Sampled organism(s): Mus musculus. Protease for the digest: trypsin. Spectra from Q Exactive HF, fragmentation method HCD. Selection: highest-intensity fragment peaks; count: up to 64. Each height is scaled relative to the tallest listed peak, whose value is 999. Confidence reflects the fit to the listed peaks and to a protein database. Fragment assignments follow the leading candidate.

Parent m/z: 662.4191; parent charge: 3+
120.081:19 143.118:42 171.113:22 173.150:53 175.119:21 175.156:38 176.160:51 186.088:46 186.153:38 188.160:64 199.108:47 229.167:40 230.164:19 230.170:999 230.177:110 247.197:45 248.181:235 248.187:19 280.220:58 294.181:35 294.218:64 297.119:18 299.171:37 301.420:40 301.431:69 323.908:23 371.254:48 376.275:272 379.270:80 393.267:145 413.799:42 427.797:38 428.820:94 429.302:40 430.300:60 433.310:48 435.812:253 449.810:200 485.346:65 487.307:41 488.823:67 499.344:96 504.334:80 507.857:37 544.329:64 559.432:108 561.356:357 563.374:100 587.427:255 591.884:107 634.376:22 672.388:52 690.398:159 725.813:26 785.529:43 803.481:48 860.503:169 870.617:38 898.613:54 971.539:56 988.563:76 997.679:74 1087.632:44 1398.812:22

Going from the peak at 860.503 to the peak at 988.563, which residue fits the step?
Observed difference: 128.060. Matching residue: glutamine (Q). Residue mass: 128.059.

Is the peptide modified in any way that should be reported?
Yes, it has a TMT 6/10/11-plex tag on the N-terminus, a TMT 6/10/11-plex tag on K1 and a TMT 6/10/11-plex tag on K12.

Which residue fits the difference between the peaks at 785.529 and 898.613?
The gap is 113.084, which matches leucine or isoleucine (L/I), residue mass 113.084.

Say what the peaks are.
tag ion = 230.170, y3 = 561.356, y1 = 376.275, b1 = 587.427, b4^2 = 449.810, y6 = 860.503, y4 = 690.398, b3^2 = 393.267, a1 = 559.432, b7^2 = 591.884, b6^2 = 563.374, b5^2 = 499.344, y2 = 504.334, y7 = 988.563, b5 = 997.679, b1^2 = 294.218, y7-NH3 = 971.539, b4 = 898.613, y4-H2O = 672.388, y5 = 803.481, int PT = 199.108, int QG = 186.088, y8 = 1087.632, b3 = 785.529, int GL-CO = 143.118, y2-NH3 = 487.307, a4 = 870.617, int QGL = 299.171, y11 = 1398.812, int GL = 171.113

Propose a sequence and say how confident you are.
{"(+229.16)-K(+229.16)PTLVQGLEGQK(+229.16)": "99%"}

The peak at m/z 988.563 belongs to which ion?
m/z 988.563, ion y7, the last 7 residues (QGLEGQK), charge 1+.

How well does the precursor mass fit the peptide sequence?
The error is +3.3 ppm relative to the theoretical m/z of 662.4169.